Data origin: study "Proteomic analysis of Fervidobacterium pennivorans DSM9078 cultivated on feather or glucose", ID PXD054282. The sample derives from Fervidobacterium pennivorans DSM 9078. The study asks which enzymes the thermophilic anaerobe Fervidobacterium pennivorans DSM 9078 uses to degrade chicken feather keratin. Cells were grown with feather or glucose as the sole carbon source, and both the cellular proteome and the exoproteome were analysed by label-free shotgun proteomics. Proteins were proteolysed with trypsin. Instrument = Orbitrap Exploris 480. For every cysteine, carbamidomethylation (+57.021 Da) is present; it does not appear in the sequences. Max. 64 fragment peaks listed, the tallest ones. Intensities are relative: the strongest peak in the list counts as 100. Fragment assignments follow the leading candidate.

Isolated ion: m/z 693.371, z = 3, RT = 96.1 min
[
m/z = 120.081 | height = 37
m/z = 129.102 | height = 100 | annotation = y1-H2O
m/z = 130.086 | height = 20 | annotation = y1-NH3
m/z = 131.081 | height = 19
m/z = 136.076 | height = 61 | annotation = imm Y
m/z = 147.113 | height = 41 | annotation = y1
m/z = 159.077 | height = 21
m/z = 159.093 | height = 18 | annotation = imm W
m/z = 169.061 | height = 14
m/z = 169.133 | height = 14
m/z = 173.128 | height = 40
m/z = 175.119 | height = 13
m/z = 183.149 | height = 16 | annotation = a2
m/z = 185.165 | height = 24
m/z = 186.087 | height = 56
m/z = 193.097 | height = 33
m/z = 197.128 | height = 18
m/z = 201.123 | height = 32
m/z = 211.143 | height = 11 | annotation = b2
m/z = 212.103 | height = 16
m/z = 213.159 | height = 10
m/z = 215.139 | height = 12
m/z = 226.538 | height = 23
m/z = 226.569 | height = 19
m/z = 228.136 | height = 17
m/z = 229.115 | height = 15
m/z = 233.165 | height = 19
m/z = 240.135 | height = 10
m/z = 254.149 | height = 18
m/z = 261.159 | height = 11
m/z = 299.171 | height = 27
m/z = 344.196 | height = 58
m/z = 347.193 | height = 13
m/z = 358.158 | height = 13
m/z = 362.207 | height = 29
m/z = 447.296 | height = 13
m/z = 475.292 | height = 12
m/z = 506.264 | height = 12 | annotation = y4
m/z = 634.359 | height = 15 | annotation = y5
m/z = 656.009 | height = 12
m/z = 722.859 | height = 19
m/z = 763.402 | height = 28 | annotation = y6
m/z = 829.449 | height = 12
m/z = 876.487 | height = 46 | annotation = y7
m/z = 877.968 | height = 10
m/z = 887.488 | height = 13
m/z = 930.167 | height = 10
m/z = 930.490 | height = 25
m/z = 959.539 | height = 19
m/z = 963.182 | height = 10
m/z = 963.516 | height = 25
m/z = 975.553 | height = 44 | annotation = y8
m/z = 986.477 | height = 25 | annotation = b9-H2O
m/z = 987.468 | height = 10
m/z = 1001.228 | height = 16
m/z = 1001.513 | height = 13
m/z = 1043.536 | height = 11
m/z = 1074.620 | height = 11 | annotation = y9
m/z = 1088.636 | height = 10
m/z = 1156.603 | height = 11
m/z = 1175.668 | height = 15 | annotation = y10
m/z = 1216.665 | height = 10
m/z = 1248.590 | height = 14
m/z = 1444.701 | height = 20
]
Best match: LPNGWTYATVVLEKDLMK
Match confidence: secure
Mods: none
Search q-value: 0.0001
Protein match: Methyl-accepting chemotaxis protein (Ferpe_0218, H9UA26)
Location: 257-274
Organism: Fervidobacterium pennivorans
Observed mass: 2077.091 Da
Residues the ladder does not order: L1-P2, N3-A8, D15-M17